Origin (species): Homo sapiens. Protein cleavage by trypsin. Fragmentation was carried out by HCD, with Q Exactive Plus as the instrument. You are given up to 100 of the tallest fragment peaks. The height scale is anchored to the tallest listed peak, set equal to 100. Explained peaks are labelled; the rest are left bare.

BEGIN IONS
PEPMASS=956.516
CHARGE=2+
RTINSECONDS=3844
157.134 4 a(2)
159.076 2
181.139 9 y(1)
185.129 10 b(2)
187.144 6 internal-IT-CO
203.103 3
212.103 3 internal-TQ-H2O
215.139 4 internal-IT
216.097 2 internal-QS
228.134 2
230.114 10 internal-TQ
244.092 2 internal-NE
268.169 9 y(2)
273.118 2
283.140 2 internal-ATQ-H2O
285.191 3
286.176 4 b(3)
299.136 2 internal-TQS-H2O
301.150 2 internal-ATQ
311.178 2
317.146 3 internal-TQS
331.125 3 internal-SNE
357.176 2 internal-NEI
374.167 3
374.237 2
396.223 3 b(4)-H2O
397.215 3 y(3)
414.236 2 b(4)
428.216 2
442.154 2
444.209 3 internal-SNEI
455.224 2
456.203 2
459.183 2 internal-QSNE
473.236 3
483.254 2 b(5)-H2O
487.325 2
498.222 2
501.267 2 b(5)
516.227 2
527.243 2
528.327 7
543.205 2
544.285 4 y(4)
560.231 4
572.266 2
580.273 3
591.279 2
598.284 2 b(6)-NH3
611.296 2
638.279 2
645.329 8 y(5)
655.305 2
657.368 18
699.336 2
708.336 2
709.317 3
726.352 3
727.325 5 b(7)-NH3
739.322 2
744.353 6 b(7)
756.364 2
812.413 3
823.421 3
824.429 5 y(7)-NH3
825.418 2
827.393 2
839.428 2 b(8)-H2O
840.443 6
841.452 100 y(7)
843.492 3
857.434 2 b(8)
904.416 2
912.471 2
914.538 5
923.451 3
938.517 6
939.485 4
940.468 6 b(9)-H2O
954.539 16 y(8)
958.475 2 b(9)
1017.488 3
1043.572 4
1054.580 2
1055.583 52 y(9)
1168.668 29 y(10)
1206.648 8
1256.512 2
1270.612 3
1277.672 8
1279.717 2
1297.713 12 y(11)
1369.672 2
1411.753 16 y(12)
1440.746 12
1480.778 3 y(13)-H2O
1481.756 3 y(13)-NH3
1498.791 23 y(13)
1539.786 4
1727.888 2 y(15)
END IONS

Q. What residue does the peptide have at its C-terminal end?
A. Arginine, written R.

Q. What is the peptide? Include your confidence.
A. LATQSNEITIPVTFESR[+6.0201] 99%

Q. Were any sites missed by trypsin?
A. None were missed.

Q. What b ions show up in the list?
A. b2, b3, b4, b5, b7, b8 and b9.

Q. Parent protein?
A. Heat shock protein beta-1 (HSPB1, P04792), residues 172 to 188.

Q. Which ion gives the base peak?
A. m/z 841.452 corresponds to y(7), i.e. the last 7 residues (PVTFESR), charge 1+.